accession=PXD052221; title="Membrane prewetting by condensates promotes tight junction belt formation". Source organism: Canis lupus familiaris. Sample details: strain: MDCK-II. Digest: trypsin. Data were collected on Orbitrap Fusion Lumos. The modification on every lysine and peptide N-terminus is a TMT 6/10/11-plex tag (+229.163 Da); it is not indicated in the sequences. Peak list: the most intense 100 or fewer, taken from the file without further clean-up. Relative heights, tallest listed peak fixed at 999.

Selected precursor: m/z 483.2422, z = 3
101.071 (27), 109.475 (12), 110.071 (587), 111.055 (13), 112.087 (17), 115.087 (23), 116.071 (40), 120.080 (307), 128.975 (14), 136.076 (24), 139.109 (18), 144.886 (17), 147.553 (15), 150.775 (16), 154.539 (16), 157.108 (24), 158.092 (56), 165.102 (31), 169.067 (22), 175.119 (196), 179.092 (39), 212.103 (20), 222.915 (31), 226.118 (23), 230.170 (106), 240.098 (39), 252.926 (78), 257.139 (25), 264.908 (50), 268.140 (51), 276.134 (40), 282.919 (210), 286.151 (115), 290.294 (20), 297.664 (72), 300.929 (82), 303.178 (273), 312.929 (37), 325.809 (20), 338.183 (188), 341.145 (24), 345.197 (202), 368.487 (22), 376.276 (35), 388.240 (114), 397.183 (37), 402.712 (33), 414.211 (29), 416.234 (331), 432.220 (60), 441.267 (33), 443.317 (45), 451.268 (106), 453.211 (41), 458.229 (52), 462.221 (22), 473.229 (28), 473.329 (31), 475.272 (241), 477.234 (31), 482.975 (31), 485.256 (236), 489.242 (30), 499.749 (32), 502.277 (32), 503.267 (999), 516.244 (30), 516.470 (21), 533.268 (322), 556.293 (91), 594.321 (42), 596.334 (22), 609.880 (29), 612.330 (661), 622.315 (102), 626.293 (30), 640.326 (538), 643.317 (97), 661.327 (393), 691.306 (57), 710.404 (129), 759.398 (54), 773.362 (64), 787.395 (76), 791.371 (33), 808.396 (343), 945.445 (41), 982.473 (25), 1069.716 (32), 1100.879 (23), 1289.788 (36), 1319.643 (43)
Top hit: DASHFQTEQR
Probability correct: 99%
Competing matches: none in contention
Formula: C58[13C]4H95N18[15N]O21
Error: -0.5 ppm
Organism: Canis lupus
Observed mass: 1446.705 Da
Ions assigned:
imm Q	101.071
imm H	110.071
imm R-NH3	112.087
imm F	120.080
y1-H2O	157.108
y1-NH3	158.092
y1	175.119
tag ion	230.170
FQ internal	276.134
y2-NH3	286.151
y2	303.178
b1	345.197
a2	388.240
y3-H2O	414.211
b2	416.234
y3	432.220
b6^2	458.229
y7^2	473.229
a3	475.272
p-H2O^3	477.234
b3-H2O	485.256
b7-H2O^2	499.749
b3	503.267
y4-NH3	516.244
y4	533.268
a4	612.330
b4-H2O	622.315
b4	640.326
y5-H2O	643.317
y5	661.327
a5	759.398
b5	787.395
y6-NH3	791.371
y6	808.396
y7	945.445